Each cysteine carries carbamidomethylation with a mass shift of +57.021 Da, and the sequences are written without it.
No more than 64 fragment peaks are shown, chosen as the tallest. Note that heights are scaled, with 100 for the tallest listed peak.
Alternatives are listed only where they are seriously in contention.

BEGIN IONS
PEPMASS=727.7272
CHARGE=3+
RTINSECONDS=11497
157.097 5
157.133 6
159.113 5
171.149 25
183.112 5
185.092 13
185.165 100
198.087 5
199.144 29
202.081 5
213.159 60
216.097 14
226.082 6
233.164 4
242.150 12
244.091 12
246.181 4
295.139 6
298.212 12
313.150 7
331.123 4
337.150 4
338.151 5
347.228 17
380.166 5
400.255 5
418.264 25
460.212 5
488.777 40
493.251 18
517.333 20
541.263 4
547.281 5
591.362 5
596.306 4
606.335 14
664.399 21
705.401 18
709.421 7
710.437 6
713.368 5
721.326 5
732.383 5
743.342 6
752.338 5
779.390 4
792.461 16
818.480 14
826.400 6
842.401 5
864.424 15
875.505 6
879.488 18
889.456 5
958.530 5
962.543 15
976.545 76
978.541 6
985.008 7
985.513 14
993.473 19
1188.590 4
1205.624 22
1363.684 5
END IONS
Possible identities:
- IVLGAHNIGSNEPSQFVATVK	secure
Modifications: none
Error: +0.4 ppm
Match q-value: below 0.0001
Neutral mass: 2180.160 Da
Stretches of unproven order: I1-V2, L3-A5, N11-E12, V20-K21
Matched peaks: int. PS-CO = 157.097, int. PS = 185.092, a2 = 185.165, int. SQ-H2O = 198.087, int. SN = 202.081, b2 = 213.159, int. SQ = 216.097, int. NE-H2O = 226.082, int. LGA = 242.150, int. NE = 244.091, y2 = 246.181, int. PSQ-H2O = 295.139, int. PSQ = 313.150, int. SNE = 331.123, y3 = 347.228, int. GAHN = 380.166, y4-H2O = 400.255, y4 = 418.264, y9²⁺ = 488.777, y5 = 517.333, b6 = 591.362, y6 = 664.399, b7 = 705.401, y7 = 792.461, b8 = 818.480, y16²⁺ = 864.424, b9 = 875.505, y8 = 879.488, y9-H2O = 958.530, b10 = 962.543, y9 = 976.545, y19²⁺ = 985.008, y19²⁺ isotope = 985.513, b12-NH3 = 1188.590, b12 = 1205.624, y13 = 1363.684

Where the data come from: This sample is of Trichoplax sp. H2 origin. The sample: material: whole animals. The protein sample was treated with trypsin for digestion. Instrument: Q Exactive; fragmentation: HCD.